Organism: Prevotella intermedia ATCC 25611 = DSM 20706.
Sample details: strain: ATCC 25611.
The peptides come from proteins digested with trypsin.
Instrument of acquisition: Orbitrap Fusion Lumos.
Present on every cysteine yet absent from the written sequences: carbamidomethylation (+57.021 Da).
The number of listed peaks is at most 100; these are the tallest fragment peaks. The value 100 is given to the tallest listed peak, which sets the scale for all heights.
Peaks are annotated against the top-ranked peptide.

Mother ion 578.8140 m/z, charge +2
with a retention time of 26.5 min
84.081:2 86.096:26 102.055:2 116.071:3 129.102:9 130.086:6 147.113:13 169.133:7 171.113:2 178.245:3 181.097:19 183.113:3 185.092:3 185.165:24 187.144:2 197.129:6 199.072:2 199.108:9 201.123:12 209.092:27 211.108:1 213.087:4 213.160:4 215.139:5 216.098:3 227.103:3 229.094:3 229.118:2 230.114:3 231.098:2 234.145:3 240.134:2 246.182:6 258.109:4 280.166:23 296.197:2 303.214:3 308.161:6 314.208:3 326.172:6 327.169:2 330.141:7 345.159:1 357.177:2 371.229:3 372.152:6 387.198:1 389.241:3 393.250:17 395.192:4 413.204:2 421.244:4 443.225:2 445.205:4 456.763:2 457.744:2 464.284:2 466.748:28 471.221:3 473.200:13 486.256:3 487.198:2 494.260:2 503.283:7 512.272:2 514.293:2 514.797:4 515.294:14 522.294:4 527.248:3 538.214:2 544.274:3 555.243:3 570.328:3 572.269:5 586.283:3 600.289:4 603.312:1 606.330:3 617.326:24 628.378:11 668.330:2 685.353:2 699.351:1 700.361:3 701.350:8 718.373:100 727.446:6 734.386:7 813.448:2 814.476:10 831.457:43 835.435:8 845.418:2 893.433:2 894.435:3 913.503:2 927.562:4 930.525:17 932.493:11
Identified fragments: {"Imm-K-NH3": 84.081, "Imm-L/I": 86.096, "a1": 102.055, "y1-H2O": 129.102, "y1-NH3": 130.086, "y1": 147.113, "int. PV-CO": 169.133, "int. VI-CO": 185.165, "int. IT-CO": 187.144, "int. PV": 197.129, "a2": 199.108, "b2-H2O": 209.092, "int. VI": 213.160, "int. IT": 215.139, "int. TN": 216.098, "b2": 227.103, "int. NN": 229.094, "int. NE[+14.0157]-CO": 230.114, "y2": 246.182, "int. NE[+14.0157]": 258.109, "int. VIT-H2O": 296.197, "b3-H2O": 308.161, "int. VIT": 314.208, "b3": 326.172, "int. TNN": 330.141, "int. NE[+14.0157]V": 357.177, "y3-H2O": 371.229, "int. NNE[+14.0157]": 372.152, "y3": 389.241, "b4-H2O": 421.244, "int. ITNN": 443.225, "y8-H2O++": 456.763, "int. NNE[+14.0157]V": 471.221, "int. TNNE[+14.0157]": 473.200, "y4-NH3": 486.256, "y4": 503.283, "y9++": 514.293, "b5-H2O": 522.294, "y5": 617.326, "y6-H2O": 700.361, "y6-NH3": 701.350, "y6": 718.373, "y7-H2O": 813.448, "y7": 831.457, "b8-H2O": 893.433, "b8-H2O isotope": 894.435, "y8-NH3": 913.503, "y8": 930.525}
Assignment: EPVITNNE[+14.0157]VK
Posterior probability: 0.90
Precursor mass error: -0.1 ppm
Share of listed intensity explained: 62%
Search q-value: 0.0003
Measured neutral mass: 1155.613 Da
Order not fixed by the main ion series: none